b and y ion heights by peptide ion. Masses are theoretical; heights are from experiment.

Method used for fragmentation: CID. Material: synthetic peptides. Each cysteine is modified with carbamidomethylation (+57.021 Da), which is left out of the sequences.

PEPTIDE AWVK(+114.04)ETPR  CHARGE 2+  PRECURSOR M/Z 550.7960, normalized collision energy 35
  175.119 <10> [y1]
  251.635 <2> [y4 2+]
  258.124 <48> [b2]
  272.172 <30> [y2]
  300.169 <2> [b4 2+]
  357.192 <20> [b3]
  364.690 <1> [b5 2+]
  372.704 <7> [y5 2+]
  373.219 <27> [y3]
  415.214 <2> [b6 2+]
  422.238 <85> [y6 2+]
  463.740 <1> [b7 2+]
  502.262 <41> [y4]
  515.277 <20> [y7 2+]
  599.330 <16> [b4]
  728.373 <17> [b5]
  744.400 <100> [y5]
  829.420 <20> [b6]
  843.468 <52> [y6]
  926.473 <5> [b7]

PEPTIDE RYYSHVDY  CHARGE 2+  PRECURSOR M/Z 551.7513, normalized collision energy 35
  182.081 <3> [y1]
  297.108 <7> [y2]
  354.167 <40> [b5 2+]
  396.177 <3> [y3]
  403.701 <23> [b6 2+]
  461.214 <100> [b7 2+]
  483.235 <2> [b3]
  533.235 <3> [y4]
  570.267 <4> [b4]
  707.326 <26> [b5]
  806.394 <10> [b6]
  921.421 <1> [b7]

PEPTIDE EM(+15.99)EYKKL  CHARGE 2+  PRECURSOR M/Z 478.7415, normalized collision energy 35
  260.197 <56> [y2]
  276.181 <4> [y4 2+]
  277.085 <12> [b2]
  349.147 <8> [b5 2+]
  388.292 <92> [y3]
  406.128 <16> [b3]
  413.194 <100> [b6 2+]
  414.220 <40> [y6 2+]
  551.355 <68> [y4]
  569.191 <20> [b4]
  680.398 <48> [y5]
  697.286 <8> [b5]
  825.381 <32> [b6]
  827.433 <12> [y6]

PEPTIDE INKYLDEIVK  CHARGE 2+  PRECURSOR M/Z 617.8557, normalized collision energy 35
  246.181 <3> [y2]
  356.229 <12> [b3]
  359.265 <4> [y3]
  438.727 <1> [b7 2+]
  488.308 <15> [y4]
  495.269 <1> [b8 2+]
  504.292 <4> [y8 2+]
  519.293 <10> [b4]
  561.314 <36> [y9 2+]
  603.335 <12> [y5]
  632.377 <3> [b5]
  716.419 <17> [y6]
  747.404 <8> [b6]
  876.446 <5> [b7]
  879.482 <100> [y7]
  989.530 <8> [b8]
  1088.599 <10> [b9]
  1121.620 <3> [y9]

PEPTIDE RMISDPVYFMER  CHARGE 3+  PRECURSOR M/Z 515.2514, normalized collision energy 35
  175.119 <4> [y1]
  201.120 <2> [b3 2+]
  244.636 <8> [b4 2+]
  288.149 <1> [b2]
  291.639 <7> [y4 2+]
  304.162 <5> [y2]
  350.676 <38> [b6 2+]
  373.171 <97> [y5 2+]
  400.210 <71> [b7 2+]
  401.233 <13> [b3]
  422.705 <4> [y6 2+]
  435.202 <24> [y3]
  471.231 <21> [y7 2+]
  481.742 <74> [b8 2+]
  488.265 <8> [b4]
  528.745 <4> [y8 2+]
  555.276 <21> [b9 2+]
  572.261 <10> [y9 2+]
  582.270 <58> [y4]
  603.292 <18> [b5]
  620.796 <5> [b10 2+]
  685.318 <5> [b11 2+]
  700.345 <39> [b6]
  745.334 <100> [y5]
  799.413 <60> [b7]
  844.402 <2> [y6]
  962.476 <5> [b8]